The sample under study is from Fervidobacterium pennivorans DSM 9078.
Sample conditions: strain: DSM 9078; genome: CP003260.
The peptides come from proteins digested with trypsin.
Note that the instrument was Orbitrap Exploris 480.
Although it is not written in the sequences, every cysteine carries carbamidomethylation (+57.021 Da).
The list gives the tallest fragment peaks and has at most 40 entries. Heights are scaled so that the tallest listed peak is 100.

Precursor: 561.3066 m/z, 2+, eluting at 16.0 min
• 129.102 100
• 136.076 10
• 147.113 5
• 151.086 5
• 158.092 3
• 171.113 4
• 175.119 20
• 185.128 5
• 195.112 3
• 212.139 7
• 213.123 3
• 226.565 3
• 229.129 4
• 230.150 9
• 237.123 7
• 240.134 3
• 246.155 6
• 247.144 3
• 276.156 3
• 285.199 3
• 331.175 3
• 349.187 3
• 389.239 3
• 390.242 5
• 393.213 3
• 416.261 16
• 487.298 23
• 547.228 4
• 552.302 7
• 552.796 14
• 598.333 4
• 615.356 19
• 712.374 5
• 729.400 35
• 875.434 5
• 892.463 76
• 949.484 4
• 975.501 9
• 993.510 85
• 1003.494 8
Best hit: KTYNQAGIAR (almost certain)
Elemental formula: C48H80N16O15; Monoisotopic mass: 1120.5989 Da; Mass error: -0.2 ppm; Matched intensity: 69%; Bond coverage: 8 of 9; Protein: Small ribosomal subunit protein uS3 (rpsC, H9UD91); Residues: 44-53; Species: Fervidobacterium pennivorans; Measured neutral mass: 1120.599 Da
Fragment annotation:
• 129.102 100 [n/a]
• 136.076 10 [immonium Y]
• 147.113 5 [n/a]
• 151.086 5 [n/a]
• 158.092 3 [y1-NH3]
• 171.113 4 [int GI]
• 175.119 20 [y1]
• 185.128 5 [int IA]
• 195.112 3 [n/a]
• 212.139 7 [b2-H2O]
• 213.123 3 [b2-NH3]
• 226.565 3 [n/a]
• 229.129 4 [y2-NH3]
• 230.150 9 [b2]
• 237.123 7 [n/a]
• 240.134 3 [n/a]
• 246.155 6 [y2]
• 247.144 3 [n/a]
• 276.156 3 [n/a]
• 285.199 3 [n/a]
• 331.175 3 [n/a]
• 349.187 3 [n/a]
• 389.239 3 [n/a]
• 390.242 5 [n/a]
• 393.213 3 [b3]
• 416.261 16 [y4]
• 487.298 23 [y5]
• 547.228 4 [n/a]
• 552.302 7 [p-H2O(2+)]
• 552.796 14 [p-NH3(2+)]
• 598.333 4 [y6-NH3]
• 615.356 19 [y6]
• 712.374 5 [y7-NH3]
• 729.400 35 [y7]
• 875.434 5 [y8-NH3]
• 892.463 76 [y8]
• 949.484 4 [n/a]
• 975.501 9 [y9-H2O]
• 993.510 85 [y9]
• 1003.494 8 [n/a]